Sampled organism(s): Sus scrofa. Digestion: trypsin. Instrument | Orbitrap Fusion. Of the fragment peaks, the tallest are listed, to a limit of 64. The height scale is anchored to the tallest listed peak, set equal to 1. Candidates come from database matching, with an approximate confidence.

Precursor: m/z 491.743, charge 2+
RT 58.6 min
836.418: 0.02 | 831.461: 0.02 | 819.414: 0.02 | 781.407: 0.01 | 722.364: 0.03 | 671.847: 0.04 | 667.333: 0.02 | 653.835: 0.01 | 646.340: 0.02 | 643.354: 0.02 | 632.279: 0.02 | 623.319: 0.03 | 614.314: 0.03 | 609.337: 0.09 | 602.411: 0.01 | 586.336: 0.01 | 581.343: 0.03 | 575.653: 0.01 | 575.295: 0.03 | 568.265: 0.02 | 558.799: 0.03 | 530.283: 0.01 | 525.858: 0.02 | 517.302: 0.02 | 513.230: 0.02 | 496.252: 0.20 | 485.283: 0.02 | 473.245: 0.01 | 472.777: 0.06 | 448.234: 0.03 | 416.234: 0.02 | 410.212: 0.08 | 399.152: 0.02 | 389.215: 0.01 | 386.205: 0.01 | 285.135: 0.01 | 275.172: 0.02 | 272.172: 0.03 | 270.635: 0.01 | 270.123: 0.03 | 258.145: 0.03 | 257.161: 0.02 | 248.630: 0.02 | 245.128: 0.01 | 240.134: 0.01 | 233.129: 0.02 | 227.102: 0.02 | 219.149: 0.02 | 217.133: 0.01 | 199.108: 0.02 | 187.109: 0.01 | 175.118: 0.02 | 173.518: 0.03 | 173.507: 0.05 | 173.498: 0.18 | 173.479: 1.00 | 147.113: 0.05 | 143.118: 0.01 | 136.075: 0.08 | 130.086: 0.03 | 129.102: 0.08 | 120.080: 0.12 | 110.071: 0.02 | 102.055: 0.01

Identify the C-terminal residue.
Lysine, symbol K.

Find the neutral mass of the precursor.
981.471 Da. Working: subtract the proton mass 1.00728 from the m/z, then multiply by 2.

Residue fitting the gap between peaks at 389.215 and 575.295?
The match is tryptophan (W): gap 186.080, residue mass 186.079.

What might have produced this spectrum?
YPFWNQK 0.99

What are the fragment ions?
147.113 -> y1, 275.172 -> y2, 389.215 -> y3, 575.295 -> y4, 722.364 -> y5, 819.414 -> y6, 410.212 -> y6^2+, 129.102 -> y1-H2O, 130.086 -> y1-NH3, 257.161 -> y2-H2O, 258.145 -> y2-NH3, 233.129 -> a2, 120.080 -> imm(F), 136.075 -> imm(Y)

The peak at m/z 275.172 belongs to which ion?
Ion: y2. m/z: 275.172. Corresponds to the last 2 residues (QK), charge 1+.